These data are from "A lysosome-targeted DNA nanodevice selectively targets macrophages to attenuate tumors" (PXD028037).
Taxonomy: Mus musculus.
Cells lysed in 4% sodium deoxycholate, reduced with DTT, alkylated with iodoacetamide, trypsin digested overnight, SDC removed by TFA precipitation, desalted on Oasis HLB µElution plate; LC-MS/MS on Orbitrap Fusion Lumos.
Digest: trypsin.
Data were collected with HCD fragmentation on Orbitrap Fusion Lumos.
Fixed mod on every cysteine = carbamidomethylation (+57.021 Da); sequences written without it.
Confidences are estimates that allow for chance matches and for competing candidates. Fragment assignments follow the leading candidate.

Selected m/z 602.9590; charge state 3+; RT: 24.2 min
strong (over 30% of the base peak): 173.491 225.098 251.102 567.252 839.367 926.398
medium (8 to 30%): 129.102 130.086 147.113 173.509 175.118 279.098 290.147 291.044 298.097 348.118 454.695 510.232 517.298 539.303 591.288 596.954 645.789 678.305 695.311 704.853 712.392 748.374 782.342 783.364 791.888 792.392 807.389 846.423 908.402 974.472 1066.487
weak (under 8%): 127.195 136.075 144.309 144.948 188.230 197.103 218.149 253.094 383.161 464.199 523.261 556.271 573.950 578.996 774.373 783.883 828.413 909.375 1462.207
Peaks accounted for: 147.113 -> y1+ +K; 218.149 -> y2+ +A; 517.298 -> y5+ +PTT; 846.423 -> y8+ +EEA; 974.472 -> y9+ +Q; 556.271 -> y10++ +H; 704.853 -> y13++ +PSL; 748.374 -> y14++ +S; 791.888 -> y15++ +S; 573.950 -> y16+++ +H; 225.098 -> b2+ +SH; 645.789 -> b12++; 129.102 -> y1-H2O+; 130.086 -> y1-NH3+; 828.413 -> y8-H2O+; 197.103 -> a2+; 596.954 -> precursor-H2O+++; 792.392 -> y15++ iso1
ID: SHSSPSLHQEEAPTTAK
Confidence: 99%
Modified residues: none | Theoretical neutral mass: 1805.8544 Da | Intensity explained: 29% | Organism: Mus musculus | Neutral mass: 1805.855 Da | Order not shown by the fragments: P5-L7, E10-A12, P13-T15
Likely interfering peptide: DYSGSQGGYDR (2+), giving 175.118 -> y1+; 279.098 -> b2+; 290.147 -> y2+; 510.232 -> y4+; 567.252 -> y5+; 695.311 -> y6+; 782.342 -> y7+; 839.367 -> y8+; 926.398 -> y9+